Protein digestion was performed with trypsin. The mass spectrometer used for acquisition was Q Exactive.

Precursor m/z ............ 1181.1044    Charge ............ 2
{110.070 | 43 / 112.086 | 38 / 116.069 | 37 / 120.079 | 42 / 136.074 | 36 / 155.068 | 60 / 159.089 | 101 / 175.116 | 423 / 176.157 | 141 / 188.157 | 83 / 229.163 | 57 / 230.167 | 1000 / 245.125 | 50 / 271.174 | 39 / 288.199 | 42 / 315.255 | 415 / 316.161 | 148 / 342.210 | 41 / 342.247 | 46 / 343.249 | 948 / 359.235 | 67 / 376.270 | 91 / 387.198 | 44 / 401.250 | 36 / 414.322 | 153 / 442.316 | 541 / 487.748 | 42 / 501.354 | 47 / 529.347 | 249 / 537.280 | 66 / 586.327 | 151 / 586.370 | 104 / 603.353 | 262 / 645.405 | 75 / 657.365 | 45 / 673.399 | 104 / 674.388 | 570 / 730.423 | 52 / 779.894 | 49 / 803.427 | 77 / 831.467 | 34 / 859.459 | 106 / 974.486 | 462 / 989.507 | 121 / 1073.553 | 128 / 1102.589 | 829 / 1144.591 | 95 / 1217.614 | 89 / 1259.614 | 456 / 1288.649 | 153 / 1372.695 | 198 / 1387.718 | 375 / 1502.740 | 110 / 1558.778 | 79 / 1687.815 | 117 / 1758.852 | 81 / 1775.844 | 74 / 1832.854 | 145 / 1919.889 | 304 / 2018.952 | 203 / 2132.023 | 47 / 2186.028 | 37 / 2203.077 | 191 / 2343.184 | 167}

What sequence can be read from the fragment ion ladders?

A neutral mass of 2360.194 Da follows from the precursor at m/z 1181.1044 with charge 2+.

Reading from the C-terminal end, the y series starts at water plus a proton (19.018):
y1 175.116: +156.098 = R
y2 288.199: +113.083 = L/I
y3 359.235: +71.036 = A
y5 603.353: +244.118 = a mass that would fit F + P, or L/I + M
y6 674.388: +71.035 = A
y7 803.427: +129.039 = E
y8 989.507: +186.080 = W
y9 1102.589: +113.082 = L/I
y10 1217.614: +115.025 = D
y11 1288.649: +71.035 = A
y12 1387.718: +99.069 = V
y13 1502.740: +115.022 = D
y(n) 1775.844: +273.104 = a mass that would fit C(+57.02) + L/I, or S + W
y(n) 1832.854: +57.010 = G
y(n) 1919.889: +87.035 = S
y(n) 2018.952: +99.063 = V
Gap from the last y ion to MH+: 342.25 = L/I with the terminal +229.16

b ladder (N-terminus first), start = proton (1.007):
b1 343.249: +342.242 = L/I with the terminal +229.16
b2 442.316: +99.067 = V
b3 529.347: +87.031 = S
b4 586.370: +57.023 = G
b5 673.399: +87.029 = S
b6 730.423: +57.024 = G
b7 859.459: +129.036 = E
b8 974.486: +115.027 = D
b9 1073.553: +99.067 = V
b10 1144.591: +71.038 = A
b11 1259.614: +115.023 = D
b12 1372.695: +113.081 = L/I
b13 1558.778: +186.083 = W
b14 1687.815: +129.037 = E
b15 1758.852: +71.037 = A

These singly charged ions give only part of the sequence: [TMT6plex]-LVSGSGEDVADLWEA[244.118]ALR. Read L as L or I.

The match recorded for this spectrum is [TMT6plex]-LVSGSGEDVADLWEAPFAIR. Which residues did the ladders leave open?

PF weighs 244.121, for the gap of 244.118.
Calculated mass 2360.222 Da; observed 2360.194 Da.

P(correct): 90%
Annotated peaks:
Imm-R-NH3	112.086
Imm-F	120.079
Imm-W	159.089
y(1)	175.116
whole tag	230.167
internal PF	245.125
y(2)-NH3	271.174
y(2)	288.199
a(1)	315.255
internal APF	316.161
y(3)-NH3	342.210
b(1)	343.249
y(3)	359.235
internal APFA	387.198
a(2)	414.322
b(2)	442.316
a(3)	501.354
b(3)	529.347
y(5)-NH3	586.327
b(4)	586.370
y(5)	603.353
a(5)	645.405
y(6)-NH3	657.365
b(5)	673.399
y(6)	674.388
b(6)	730.423
y(7)	803.427
a(7)	831.467
b(7)	859.459
b(8)	974.486
y(8)	989.507
b(9)	1073.553
y(9)	1102.589
b(10)	1144.591
y(10)	1217.614
b(11)	1259.614
y(11)	1288.649
b(12)	1372.695
y(12)	1387.718
y(13)	1502.740
b(13)	1558.778
b(14)	1687.815
b(15)	1758.852
y(16)	1775.844
y(17)	1832.854
y(18)	1919.889
y(19)	2018.952